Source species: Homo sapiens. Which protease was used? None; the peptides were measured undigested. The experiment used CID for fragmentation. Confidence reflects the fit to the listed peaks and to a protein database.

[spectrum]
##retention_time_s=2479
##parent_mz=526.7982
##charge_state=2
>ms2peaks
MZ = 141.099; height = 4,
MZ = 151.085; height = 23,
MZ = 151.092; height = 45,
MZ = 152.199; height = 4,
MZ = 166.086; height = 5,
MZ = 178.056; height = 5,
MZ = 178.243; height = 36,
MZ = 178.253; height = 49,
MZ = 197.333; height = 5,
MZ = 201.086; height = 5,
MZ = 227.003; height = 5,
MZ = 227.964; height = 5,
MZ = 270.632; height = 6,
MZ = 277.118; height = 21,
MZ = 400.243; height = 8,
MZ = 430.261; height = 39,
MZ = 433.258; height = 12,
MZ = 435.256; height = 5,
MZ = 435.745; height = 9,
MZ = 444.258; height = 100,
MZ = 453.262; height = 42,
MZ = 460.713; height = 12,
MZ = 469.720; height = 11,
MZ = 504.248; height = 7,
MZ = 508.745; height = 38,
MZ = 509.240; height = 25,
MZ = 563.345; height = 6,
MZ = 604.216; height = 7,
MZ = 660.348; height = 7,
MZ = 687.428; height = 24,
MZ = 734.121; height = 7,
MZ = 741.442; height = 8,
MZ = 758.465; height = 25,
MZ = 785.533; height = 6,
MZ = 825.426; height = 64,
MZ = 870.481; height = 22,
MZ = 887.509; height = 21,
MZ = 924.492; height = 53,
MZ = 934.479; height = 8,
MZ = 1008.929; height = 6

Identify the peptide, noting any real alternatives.
KVFRGVAEF
Certainty: 99%
Other contenders: -

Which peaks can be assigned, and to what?
  444.258 b8^2
  825.426 y7
  924.492 y8
  758.465 b7
  687.428 b6
  870.481 b8-NH3
  277.118 y2-H2O
  887.509 b8
  435.745 b8-NH3^2
  741.442 b7-NH3
  660.348 y6-H2O
  504.248 y5-H2O
  435.256 b8-H2O^2
  201.086 AE internal
  166.086 y1

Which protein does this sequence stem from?
Zinc finger protein 275 (ZNF275, Q9NSD4), residues 136 to 144.

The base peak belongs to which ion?
The annotation at m/z 444.258 is b8^2, which stands for the first 8 residues (KVFRGVAE), charge 2+.

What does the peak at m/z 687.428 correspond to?
It is b6 at m/z 687.428: the first 6 residues (KVFRGV), charge 1+.